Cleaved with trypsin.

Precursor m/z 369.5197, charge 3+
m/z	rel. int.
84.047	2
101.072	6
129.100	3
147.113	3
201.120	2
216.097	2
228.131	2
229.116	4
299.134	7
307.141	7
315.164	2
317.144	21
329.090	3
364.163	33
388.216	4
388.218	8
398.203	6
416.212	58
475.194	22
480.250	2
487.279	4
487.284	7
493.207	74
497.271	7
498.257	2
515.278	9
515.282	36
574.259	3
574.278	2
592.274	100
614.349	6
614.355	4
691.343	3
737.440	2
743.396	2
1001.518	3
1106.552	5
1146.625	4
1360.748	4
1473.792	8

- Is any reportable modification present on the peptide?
  Yes: carbamidomethylation on C9.

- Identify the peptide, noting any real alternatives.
  TSQVVVEGC(+57.02)K, probability 99%

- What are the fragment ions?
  {"147.113": "y1", "307.141": "y2", "364.163": "y3", "493.207": "y4", "592.274": "y5", "691.343": "y6", "317.144": "b3", "416.212": "b4", "515.282": "b5", "614.349": "b6", "743.396": "b7", "129.100": "y1-H2O", "475.194": "y4-H2O", "574.259": "y5-H2O", "299.134": "b3-H2O", "398.203": "b4-H2O", "497.271": "b5-H2O", "498.257": "b5-NH3", "388.218": "a4", "487.284": "a5", "1106.552": "precursor", "216.097": "int(SQ)", "228.131": "int(QV)", "229.116": "int(VE)", "315.164": "int(SQV)", "101.072": "immonium Q"}